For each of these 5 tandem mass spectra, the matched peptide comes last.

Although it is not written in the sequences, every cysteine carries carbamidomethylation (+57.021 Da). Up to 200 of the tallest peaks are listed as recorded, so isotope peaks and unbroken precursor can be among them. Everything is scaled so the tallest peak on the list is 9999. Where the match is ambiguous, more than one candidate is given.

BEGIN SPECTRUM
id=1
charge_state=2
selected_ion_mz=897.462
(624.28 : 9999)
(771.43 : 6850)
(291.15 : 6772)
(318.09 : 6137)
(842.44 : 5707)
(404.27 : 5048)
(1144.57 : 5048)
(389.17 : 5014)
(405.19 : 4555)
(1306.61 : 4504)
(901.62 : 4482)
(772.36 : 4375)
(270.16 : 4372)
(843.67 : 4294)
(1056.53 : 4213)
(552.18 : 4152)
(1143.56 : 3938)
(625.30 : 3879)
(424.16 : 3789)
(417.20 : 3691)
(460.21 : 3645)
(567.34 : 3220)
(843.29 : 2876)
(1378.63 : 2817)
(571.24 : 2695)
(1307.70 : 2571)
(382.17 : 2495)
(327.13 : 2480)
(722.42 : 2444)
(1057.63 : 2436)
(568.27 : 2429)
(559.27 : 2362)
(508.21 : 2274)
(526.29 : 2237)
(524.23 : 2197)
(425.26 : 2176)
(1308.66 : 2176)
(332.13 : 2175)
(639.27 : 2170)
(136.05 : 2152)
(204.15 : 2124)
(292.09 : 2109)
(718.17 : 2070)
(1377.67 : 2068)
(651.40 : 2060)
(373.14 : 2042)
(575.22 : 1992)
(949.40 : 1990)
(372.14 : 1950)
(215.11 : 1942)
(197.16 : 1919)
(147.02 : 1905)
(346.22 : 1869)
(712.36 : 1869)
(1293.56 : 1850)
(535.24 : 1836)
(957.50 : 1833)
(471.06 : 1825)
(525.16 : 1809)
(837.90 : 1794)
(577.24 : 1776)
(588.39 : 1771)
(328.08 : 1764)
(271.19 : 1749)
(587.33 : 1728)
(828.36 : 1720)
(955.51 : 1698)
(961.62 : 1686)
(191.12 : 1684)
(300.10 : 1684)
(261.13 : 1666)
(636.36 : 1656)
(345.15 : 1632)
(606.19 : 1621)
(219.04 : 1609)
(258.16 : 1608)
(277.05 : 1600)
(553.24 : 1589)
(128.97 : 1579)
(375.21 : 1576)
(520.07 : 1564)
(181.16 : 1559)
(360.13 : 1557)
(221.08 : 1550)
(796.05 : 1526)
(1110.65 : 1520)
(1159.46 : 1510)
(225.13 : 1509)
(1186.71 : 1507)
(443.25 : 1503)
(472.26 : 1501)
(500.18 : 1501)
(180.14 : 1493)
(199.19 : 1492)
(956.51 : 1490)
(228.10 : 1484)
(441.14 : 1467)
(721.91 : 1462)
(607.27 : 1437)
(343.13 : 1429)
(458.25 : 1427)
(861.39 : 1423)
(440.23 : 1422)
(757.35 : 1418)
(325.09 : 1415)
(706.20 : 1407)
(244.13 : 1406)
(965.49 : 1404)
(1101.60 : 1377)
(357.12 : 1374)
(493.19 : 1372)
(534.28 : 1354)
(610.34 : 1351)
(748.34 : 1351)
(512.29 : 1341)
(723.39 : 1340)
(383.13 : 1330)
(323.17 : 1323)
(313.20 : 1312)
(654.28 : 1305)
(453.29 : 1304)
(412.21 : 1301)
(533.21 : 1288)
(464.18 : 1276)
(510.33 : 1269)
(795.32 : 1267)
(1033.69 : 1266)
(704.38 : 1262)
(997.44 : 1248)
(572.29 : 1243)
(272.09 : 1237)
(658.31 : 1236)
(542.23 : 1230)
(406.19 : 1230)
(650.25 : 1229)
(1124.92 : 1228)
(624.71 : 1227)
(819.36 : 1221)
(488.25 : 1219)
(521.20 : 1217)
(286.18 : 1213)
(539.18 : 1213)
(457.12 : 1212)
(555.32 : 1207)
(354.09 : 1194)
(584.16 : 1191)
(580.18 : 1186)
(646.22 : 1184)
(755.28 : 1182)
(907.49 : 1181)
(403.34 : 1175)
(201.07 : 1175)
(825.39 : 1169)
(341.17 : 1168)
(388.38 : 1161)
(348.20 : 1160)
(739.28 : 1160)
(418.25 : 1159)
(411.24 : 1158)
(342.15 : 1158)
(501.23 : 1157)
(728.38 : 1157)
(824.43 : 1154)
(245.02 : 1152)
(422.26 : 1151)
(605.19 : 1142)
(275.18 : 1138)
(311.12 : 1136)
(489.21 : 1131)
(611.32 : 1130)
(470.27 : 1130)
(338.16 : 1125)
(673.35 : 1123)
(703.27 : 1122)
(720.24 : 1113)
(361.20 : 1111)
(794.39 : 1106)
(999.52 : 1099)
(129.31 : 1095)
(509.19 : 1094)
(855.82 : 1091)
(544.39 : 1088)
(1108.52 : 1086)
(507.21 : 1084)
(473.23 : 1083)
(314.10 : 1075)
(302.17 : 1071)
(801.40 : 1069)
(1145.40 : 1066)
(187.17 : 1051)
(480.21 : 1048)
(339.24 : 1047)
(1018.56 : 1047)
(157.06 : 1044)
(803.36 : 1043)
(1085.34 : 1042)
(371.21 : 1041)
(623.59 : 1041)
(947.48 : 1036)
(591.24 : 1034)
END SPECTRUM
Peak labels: 136.05 imm. Y; 147.02 y1; 157.06 b2; 204.15 y2; 270.16 b3; 291.15 y3; 389.17 a4; 404.27 y4; 417.20 b4; 418.25 b4 isotope; 460.21 a5; 470.27 b5-H2O; 488.25 b5; 567.34 y5; 624.28 y6; 651.40 b6; 771.43 y7; 772.36 y7 isotope; 842.44 y8; 843.29 y8 isotope; 955.51 y9; 1056.53 y10; 1057.63 y10 isotope; 1143.56 y11; 1306.61 y12; 1307.70 y12 isotope; 1377.67 y13
Best hit: VGLM(+15.99)AYSTLAFGYLSGK
Certainty: 0.99
Lower-ranked matches: nothing close
Monoisotopic mass: 1792.9070 Da | Share of listed intensity explained: 26% | Measured neutral mass: 1792.909 Da

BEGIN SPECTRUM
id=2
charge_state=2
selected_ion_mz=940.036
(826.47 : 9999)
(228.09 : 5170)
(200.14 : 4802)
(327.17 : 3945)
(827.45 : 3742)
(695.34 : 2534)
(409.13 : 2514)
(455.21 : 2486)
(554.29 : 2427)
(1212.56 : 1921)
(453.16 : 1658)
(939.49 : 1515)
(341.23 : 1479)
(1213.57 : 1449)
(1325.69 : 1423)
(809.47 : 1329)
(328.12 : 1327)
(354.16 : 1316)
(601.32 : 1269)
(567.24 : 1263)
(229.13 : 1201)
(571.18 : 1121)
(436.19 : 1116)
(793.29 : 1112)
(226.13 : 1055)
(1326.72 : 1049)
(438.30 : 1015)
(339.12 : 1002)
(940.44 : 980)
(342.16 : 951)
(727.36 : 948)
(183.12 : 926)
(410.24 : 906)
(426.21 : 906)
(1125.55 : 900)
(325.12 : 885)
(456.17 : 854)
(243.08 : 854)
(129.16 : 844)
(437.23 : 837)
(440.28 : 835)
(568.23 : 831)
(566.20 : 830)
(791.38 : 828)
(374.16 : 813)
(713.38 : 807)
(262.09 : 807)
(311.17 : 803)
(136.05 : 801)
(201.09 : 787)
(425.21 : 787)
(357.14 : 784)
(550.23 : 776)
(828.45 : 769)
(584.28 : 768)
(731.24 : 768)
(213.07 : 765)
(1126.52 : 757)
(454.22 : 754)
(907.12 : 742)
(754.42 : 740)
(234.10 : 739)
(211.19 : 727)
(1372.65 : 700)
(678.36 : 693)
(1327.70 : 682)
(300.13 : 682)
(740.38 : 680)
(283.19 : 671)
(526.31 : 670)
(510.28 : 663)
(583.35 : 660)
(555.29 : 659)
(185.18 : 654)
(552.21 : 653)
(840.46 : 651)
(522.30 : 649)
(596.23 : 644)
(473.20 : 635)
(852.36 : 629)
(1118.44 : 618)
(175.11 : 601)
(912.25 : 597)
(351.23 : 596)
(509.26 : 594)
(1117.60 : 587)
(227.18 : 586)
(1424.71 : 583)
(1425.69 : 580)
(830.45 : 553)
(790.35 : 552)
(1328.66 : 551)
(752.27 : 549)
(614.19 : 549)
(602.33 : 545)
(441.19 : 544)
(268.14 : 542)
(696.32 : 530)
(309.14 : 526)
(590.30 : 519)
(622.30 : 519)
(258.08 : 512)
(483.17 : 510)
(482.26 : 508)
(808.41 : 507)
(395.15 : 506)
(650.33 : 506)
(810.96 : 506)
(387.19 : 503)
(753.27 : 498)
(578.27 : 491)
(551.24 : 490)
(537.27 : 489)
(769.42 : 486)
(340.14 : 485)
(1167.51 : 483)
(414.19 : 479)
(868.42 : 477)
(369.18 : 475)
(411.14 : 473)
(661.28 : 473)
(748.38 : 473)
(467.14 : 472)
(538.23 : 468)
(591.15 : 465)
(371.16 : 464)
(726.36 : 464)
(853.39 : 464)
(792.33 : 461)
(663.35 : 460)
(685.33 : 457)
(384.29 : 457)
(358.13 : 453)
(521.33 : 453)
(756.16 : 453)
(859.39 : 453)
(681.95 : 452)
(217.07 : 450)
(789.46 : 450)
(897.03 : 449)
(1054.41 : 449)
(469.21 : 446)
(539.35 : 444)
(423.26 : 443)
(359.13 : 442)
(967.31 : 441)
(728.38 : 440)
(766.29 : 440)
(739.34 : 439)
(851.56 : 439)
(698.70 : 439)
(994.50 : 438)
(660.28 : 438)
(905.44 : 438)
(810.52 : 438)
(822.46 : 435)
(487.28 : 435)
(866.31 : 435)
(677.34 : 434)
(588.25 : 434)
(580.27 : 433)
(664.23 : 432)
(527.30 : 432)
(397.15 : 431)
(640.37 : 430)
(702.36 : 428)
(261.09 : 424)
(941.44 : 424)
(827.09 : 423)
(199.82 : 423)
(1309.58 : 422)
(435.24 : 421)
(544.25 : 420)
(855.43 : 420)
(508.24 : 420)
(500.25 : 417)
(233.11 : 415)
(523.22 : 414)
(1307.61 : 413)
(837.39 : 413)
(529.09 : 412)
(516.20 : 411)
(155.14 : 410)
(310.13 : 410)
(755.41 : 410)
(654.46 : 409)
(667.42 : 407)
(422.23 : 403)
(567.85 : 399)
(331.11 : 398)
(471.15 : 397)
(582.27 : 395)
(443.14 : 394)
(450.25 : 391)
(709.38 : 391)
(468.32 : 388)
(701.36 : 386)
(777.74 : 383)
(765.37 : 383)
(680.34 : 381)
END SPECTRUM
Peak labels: 200.14 a2; 228.09 b2; 243.08 y2-NH3; 309.14 b3-H2O; 327.17 b3; 357.14 y3-NH3; 374.16 y3; 438.30 b4-NH3; 455.21 b4; 456.17 b4 isotope; 473.20 y4; 537.27 b5-NH3; 544.25 y5; 554.29 b5; 555.29 b5 isotope; 583.35 y6-H2O; 584.28 y6-NH3; 601.32 y6; 602.33 y6 isotope; 650.33 b6-NH3; 667.42 b6; 713.38 y14^2; 754.42 b7; 755.41 b7 isotope; 808.41 y8-H2O; 809.47 y8-NH3; 810.52 y8-NH3 isotope; 826.47 y8; 1125.55 y11; 1126.52 y11 isotope; 1212.56 y12; 1213.57 y12 isotope; 1325.69 y13; 1326.72 y13 isotope
Best hit: NIVQVLSGEIPQGAVNKL
Certainty: 0.99
Lower-ranked matches: nothing close
Monoisotopic mass: 1878.0575 Da | Share of listed intensity explained: 33% | Measured neutral mass: 1878.057 Da

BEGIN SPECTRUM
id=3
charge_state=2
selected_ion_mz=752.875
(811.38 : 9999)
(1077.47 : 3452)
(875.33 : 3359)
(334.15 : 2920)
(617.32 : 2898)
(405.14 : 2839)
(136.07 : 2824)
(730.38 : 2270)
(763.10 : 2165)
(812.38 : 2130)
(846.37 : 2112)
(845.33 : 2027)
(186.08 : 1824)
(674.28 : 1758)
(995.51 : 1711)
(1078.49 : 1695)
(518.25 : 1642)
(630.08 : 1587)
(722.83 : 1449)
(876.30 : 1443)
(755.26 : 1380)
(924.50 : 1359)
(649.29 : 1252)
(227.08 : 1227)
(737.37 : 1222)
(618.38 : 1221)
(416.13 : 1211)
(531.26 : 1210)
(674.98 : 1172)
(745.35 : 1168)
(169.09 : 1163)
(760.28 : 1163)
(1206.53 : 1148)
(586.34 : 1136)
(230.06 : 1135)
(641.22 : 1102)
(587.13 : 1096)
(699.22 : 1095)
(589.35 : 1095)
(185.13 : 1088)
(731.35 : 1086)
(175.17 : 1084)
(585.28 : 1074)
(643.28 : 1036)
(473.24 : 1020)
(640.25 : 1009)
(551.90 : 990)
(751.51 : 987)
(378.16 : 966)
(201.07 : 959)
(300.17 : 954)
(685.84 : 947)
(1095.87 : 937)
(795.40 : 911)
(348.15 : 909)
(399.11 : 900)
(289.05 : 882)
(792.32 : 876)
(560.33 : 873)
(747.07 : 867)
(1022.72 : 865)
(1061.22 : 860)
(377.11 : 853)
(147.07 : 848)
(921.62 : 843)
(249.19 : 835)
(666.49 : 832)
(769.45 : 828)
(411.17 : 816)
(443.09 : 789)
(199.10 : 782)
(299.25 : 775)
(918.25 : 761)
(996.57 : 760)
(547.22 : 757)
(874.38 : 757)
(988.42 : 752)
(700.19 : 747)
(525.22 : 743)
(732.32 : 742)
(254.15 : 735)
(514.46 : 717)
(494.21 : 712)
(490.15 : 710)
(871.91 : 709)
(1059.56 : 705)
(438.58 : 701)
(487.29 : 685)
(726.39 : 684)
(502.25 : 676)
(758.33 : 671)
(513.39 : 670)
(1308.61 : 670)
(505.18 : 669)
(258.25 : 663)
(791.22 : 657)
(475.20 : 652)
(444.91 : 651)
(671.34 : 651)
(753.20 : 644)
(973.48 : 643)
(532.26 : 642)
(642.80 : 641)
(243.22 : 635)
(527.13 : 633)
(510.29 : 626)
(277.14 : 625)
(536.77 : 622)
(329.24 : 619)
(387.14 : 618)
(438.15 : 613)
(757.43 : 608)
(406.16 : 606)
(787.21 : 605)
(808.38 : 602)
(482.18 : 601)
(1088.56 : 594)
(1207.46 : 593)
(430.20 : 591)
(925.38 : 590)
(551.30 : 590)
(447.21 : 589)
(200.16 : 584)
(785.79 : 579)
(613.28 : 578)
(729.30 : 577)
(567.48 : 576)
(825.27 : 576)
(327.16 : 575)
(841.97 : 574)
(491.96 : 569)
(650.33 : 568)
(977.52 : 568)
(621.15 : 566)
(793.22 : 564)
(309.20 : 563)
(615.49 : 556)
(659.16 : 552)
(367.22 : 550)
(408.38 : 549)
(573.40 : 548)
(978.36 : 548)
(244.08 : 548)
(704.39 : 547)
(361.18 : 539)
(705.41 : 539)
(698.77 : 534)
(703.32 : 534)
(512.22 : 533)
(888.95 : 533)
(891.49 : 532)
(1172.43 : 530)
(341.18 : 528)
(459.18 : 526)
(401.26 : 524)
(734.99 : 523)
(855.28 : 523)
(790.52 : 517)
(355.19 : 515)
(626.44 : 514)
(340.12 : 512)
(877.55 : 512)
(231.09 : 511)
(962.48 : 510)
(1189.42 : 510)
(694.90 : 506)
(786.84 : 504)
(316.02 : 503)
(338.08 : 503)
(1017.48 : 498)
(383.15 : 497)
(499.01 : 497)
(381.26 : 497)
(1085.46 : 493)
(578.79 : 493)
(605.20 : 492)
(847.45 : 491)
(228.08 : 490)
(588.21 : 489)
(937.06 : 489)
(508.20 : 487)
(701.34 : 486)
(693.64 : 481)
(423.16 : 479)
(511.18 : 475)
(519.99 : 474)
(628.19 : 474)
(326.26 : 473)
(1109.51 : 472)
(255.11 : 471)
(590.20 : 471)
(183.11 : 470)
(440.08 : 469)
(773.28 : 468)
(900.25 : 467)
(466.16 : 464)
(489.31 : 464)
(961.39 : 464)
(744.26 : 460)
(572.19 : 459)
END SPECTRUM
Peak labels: 169.09 b2-NH3; 175.17 y1; 186.08 b2; 411.17 b4-NH3; 473.24 y4; 512.22 b5-NH3; 560.33 y5; 617.32 y6; 618.38 y6 isotope; 643.28 b6-NH3; 730.38 y7; 731.35 y7 isotope; 845.33 y8; 1077.47 y10; 1078.49 y10 isotope; 1206.53 y11; 1207.46 y11 isotope
Best hit: ANLETMDIGSLNAR
Certainty: 0.90
Lower-ranked matches: nothing close
Monoisotopic mass: 1503.7351 Da | Share of listed intensity explained: 14% | Measured neutral mass: 1503.735 Da

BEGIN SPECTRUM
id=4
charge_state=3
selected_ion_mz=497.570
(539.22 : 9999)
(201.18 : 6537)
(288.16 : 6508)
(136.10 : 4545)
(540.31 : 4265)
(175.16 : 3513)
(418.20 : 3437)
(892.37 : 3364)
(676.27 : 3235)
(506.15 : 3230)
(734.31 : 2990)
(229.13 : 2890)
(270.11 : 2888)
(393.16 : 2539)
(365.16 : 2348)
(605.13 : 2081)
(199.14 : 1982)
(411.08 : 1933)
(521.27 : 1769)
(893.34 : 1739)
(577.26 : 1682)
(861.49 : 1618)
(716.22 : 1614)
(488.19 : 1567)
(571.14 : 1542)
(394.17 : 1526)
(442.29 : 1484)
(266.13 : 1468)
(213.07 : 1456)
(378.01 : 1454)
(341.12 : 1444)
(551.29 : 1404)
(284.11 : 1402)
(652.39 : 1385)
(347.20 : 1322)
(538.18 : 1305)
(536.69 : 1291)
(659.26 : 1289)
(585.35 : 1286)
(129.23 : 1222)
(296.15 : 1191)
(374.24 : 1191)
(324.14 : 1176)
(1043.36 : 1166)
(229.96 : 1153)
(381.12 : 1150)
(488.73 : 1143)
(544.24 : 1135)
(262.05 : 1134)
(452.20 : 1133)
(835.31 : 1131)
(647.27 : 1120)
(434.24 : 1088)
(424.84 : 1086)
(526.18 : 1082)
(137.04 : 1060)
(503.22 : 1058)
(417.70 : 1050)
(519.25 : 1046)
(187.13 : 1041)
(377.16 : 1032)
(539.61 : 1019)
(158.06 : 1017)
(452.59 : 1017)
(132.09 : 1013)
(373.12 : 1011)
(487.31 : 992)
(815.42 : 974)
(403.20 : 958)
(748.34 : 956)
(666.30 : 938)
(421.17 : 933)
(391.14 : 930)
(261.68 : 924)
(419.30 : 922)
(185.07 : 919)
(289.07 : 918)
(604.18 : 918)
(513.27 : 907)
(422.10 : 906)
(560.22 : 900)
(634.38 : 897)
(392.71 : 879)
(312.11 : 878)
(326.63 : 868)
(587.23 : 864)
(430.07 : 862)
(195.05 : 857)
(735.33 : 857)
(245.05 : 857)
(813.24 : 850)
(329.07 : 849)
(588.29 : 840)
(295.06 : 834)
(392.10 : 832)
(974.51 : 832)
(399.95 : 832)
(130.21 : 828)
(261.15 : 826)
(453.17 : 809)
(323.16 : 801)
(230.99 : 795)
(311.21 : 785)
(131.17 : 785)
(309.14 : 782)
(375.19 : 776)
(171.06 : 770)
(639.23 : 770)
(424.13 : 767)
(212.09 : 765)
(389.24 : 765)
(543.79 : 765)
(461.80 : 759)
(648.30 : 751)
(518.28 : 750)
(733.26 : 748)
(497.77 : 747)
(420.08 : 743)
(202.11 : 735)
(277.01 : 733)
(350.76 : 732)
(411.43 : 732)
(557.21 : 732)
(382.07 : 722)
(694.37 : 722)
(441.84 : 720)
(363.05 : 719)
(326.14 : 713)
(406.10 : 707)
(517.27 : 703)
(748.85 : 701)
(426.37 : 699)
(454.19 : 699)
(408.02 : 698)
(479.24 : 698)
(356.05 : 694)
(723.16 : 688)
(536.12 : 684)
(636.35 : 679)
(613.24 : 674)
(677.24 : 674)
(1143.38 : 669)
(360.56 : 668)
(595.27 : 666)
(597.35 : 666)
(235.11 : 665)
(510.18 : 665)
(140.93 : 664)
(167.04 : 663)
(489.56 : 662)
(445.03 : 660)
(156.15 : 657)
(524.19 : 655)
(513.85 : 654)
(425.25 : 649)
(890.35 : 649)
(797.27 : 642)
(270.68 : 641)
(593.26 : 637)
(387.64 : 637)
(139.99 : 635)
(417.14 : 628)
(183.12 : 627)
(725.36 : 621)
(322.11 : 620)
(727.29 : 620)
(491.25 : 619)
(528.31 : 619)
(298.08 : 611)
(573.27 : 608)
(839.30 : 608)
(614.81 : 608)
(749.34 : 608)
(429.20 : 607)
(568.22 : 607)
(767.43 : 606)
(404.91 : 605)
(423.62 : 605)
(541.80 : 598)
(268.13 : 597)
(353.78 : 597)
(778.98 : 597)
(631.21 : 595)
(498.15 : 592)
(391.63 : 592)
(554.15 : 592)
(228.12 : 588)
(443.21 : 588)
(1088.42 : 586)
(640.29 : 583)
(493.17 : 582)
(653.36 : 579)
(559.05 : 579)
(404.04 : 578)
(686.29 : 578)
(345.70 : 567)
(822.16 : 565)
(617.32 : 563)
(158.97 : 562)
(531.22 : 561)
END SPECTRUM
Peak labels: 136.10 imm. Y; 262.05 b2; 284.11 y2; 326.63 y6^2; 341.12 y3; 373.12 b3-H2O; 391.14 b3; 442.29 y4; 443.21 y4 isotope; 506.15 b4; 539.22 y5; 587.23 b5-H2O; 605.13 b5; 652.39 y6; 653.36 y6 isotope; 676.27 b6; 677.24 b6 isotope; 815.42 y7; 839.30 b7
Best hit: NM(+15.99)EDVAYIPTGHK
Certainty: 0.99
Lower-ranked matches: nothing close
Monoisotopic mass: 1489.6871 Da | Share of listed intensity explained: 16% | Measured neutral mass: 1489.688 Da

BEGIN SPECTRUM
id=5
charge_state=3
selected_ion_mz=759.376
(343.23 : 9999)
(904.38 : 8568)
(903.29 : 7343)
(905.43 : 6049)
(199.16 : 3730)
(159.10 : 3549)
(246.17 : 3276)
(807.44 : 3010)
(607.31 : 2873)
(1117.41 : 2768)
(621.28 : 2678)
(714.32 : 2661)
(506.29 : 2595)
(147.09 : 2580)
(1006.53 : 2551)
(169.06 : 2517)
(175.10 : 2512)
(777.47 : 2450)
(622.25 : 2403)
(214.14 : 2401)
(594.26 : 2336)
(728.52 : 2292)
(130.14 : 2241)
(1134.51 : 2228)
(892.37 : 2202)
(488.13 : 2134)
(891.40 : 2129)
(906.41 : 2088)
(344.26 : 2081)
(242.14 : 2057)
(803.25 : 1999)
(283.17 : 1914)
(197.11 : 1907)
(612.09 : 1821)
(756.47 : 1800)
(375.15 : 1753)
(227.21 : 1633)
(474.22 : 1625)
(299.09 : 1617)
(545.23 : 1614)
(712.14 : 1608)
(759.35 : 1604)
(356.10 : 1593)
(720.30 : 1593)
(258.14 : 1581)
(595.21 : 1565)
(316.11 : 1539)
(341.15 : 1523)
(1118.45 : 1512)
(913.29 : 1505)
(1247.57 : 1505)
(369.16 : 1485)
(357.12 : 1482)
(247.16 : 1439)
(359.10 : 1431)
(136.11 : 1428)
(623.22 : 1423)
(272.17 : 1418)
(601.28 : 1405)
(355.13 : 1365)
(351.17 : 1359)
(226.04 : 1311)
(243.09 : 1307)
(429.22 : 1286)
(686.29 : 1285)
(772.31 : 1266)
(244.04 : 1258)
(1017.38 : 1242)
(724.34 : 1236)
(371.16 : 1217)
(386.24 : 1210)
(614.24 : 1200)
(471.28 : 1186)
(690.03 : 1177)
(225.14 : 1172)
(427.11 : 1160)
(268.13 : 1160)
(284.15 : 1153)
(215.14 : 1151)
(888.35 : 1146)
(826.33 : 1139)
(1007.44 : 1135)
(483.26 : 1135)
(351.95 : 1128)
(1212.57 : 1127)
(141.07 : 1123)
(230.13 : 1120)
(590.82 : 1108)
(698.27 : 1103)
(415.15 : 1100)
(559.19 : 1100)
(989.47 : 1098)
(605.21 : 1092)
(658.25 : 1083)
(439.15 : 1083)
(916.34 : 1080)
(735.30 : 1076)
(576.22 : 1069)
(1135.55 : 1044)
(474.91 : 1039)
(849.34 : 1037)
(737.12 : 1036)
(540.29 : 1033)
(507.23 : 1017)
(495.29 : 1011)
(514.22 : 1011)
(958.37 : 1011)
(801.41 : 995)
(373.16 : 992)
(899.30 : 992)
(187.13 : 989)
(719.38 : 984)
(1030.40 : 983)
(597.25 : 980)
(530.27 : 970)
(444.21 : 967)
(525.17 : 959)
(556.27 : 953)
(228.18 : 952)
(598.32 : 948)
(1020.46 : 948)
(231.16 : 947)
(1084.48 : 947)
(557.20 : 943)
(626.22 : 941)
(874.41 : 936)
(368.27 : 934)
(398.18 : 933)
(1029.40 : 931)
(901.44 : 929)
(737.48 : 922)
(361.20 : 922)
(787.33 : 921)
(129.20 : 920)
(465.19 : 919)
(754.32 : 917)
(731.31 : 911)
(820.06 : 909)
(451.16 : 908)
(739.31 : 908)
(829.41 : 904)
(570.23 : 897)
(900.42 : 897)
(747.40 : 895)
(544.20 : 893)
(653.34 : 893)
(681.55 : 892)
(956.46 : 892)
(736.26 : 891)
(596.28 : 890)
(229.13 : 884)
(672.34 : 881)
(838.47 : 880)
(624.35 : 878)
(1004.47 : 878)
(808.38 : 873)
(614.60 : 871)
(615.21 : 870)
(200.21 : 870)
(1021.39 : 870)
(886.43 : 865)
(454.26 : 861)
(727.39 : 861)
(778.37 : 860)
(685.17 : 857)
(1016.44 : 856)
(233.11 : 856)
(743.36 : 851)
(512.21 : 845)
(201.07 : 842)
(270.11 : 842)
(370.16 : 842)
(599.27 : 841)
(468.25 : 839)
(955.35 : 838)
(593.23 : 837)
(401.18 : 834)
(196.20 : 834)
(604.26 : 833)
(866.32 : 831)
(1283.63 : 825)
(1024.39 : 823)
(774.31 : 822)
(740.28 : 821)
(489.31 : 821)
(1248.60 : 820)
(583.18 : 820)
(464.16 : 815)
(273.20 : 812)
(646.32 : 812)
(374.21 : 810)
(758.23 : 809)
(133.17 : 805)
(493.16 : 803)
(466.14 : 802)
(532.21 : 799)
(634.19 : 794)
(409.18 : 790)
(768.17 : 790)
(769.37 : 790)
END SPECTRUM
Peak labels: 136.11 imm. Y; 147.09 y1; 159.10 imm. W; 199.16 a2; 227.21 b2; 246.17 y2; 343.23 y3; 506.29 y4; 507.23 y4 isotope; 607.31 y5; 714.32 b6; 777.47 y7; 778.37 y7 isotope; 891.40 y8; 1006.53 y9; 1007.44 y9 isotope; 1029.40 b8; 1134.51 y10; 1135.55 y10 isotope; 1247.57 y11; 1248.60 y11 isotope
Best hit: IIDDQEWEIQDNGLTYPVK
Certainty: 0.99
Lower-ranked matches: nothing close
Monoisotopic mass: 2275.1008 Da | Share of listed intensity explained: 18% | Measured neutral mass: 2275.106 Da

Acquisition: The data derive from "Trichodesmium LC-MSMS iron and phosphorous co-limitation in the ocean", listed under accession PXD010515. Derived from Trichodesmium erythraeum IMS101. The sample: strain: IMS101. The peptides result from digestion with trypsin. Instrument | Orbitrap Fusion. Expect fragment mass errors of up to 0.5 m/z.